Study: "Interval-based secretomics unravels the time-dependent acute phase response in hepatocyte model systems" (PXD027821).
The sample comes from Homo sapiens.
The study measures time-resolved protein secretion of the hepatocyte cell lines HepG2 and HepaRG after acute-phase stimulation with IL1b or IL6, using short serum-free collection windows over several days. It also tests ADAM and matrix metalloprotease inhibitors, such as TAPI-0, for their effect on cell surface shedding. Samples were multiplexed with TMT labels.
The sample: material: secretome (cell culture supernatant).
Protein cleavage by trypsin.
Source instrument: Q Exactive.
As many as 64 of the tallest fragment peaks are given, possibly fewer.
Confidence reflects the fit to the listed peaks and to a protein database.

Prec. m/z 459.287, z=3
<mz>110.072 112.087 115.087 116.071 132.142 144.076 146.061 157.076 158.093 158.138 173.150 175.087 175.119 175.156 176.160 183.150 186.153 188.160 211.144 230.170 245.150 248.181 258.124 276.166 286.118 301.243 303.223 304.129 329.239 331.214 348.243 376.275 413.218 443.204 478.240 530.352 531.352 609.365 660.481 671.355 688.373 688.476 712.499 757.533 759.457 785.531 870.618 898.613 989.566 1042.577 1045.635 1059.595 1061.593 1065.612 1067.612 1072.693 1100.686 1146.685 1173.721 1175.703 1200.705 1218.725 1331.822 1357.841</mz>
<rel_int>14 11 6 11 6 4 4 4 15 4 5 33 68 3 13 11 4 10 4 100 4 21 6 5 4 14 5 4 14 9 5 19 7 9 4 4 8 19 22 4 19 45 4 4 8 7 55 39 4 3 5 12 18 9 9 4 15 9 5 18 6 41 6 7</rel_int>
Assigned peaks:
| m/z | ion |
|---|---|
| 175.119 | y1 |
| 276.166 | y2 |
| 478.240 | y3 |
| 688.373 | y5 |
| 1045.635 | y6 |
| 331.214 | b1 |
| 688.476 | b2 |
| 785.531 | b3 |
| 898.613 | b4 |
| 1100.686 | b5 |
| 158.093 | y1-NH3 |
| 671.355 | y5-NH3 |
| 303.223 | a1 |
| 660.481 | a2 |
| 757.533 | a3 |
| 870.618 | a4 |
| 1072.693 | a5 |
| 413.218 | internal PIW(+15.99) |
| 112.087 | R-NH3 immonium |
| 230.170 | whole tag |
Proposed peptide: (+229.16)-TK(+229.16)PIW(+15.99)TR
Match confidence: 90%
Bonds covered: 6 of 6 | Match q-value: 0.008